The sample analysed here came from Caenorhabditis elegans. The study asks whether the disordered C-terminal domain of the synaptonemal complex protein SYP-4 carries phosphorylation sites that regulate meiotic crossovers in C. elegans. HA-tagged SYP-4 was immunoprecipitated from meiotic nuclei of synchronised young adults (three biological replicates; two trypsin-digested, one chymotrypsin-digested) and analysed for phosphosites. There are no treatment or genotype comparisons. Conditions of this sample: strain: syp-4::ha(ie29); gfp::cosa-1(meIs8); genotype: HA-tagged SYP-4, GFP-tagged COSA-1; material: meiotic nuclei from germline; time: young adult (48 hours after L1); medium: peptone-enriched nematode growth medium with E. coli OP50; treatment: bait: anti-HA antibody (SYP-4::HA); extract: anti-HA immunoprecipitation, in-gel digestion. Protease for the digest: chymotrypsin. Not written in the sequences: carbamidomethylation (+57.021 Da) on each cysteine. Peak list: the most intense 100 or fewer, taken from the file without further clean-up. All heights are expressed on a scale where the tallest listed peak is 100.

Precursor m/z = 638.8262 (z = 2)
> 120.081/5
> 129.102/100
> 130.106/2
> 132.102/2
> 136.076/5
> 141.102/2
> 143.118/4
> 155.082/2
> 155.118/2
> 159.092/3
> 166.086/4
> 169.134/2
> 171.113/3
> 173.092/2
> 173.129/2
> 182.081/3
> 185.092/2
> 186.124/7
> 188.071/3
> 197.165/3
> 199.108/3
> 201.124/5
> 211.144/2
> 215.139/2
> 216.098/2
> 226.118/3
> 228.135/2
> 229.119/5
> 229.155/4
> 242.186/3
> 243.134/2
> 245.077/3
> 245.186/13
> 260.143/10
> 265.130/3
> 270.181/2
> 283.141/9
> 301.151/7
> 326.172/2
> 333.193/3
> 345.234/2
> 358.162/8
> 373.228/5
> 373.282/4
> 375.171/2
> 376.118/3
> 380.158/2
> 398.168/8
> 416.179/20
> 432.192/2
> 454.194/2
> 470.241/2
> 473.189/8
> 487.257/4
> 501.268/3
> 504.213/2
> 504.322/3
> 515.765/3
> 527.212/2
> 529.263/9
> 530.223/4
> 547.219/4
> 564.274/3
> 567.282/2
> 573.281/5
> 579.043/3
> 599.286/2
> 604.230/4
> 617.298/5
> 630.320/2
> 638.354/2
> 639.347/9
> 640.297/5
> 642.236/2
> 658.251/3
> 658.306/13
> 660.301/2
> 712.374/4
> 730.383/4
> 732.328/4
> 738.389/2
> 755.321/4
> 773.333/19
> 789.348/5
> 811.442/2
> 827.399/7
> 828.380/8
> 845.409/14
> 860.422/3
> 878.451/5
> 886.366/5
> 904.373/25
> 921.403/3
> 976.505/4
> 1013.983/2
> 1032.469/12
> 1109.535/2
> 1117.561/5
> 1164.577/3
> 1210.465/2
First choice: DGKDLEDMKIL
Estimated confidence: 0.99
PTMs: none; Molecular formula: C54H93N13O20S; Cleavages seen: 8 of 10; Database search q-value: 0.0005; Species: Caenorhabditis elegans; Precursor neutral mass: 1275.638 Da
Peaks accounted for:
mz,ion
132.102,y1
245.186,y2
283.141,b3-H2O
301.151,b3
358.162,internal-DLE
373.228,internal-MKI
373.282,y3
375.171,internal-DMK
376.118,internal-EDM
398.168,b4-H2O
416.179,b4
473.189,internal-DLED
501.268,a5
504.213,internal-EDMK
504.322,y4
529.263,b5
564.274,b10-H2O++
573.281,b10++
630.320,precursor-NH3++
658.306,b6
730.383,y6-H2O
755.321,b7-H2O
773.333,b7
886.366,b8-H2O
904.373,b8
976.505,y8
1032.469,b9